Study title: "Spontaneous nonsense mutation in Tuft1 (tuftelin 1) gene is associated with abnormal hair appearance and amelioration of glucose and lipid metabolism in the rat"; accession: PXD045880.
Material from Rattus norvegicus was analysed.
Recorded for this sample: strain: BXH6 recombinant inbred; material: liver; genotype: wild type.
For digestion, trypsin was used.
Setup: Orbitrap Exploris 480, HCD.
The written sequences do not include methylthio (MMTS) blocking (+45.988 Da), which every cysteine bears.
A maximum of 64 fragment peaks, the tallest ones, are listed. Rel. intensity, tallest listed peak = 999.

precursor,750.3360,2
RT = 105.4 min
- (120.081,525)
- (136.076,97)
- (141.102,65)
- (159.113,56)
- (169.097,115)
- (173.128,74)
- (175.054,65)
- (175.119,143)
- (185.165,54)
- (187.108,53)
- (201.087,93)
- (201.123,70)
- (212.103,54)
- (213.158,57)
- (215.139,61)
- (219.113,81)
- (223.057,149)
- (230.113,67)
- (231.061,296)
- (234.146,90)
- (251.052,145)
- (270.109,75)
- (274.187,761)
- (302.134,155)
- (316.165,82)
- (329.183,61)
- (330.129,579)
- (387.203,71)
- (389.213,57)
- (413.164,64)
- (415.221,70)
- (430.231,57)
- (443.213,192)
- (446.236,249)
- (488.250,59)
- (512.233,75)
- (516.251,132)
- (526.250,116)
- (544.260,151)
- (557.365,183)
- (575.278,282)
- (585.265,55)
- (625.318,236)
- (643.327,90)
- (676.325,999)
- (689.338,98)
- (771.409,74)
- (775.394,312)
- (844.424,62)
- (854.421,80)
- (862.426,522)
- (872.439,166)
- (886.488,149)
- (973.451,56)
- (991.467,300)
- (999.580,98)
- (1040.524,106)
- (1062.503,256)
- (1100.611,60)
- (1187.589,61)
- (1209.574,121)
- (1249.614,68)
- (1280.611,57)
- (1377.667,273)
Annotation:
- y(2) +SK, 234.146
- y(5) +PLI, 557.365
- y(8) +DDV, 886.488
- y(9) +L, 999.580
- y(10) +T, 1100.611
- y(11) +C, 1249.614
- y(11)^2, 625.318
- b(2) +TC, 251.052
- a(2), 223.057
Putative peptide: TCCTLDDVPLISK (probable, 90%)
Elemental formula: C61H106N14O21S4; Mass error: +2.3 ppm; Share of listed intensity explained: 12%; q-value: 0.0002; Species: Rattus norvegicus; Residues the ladder does not order: T1-C2, D6-V8, P9-I11, S12-K13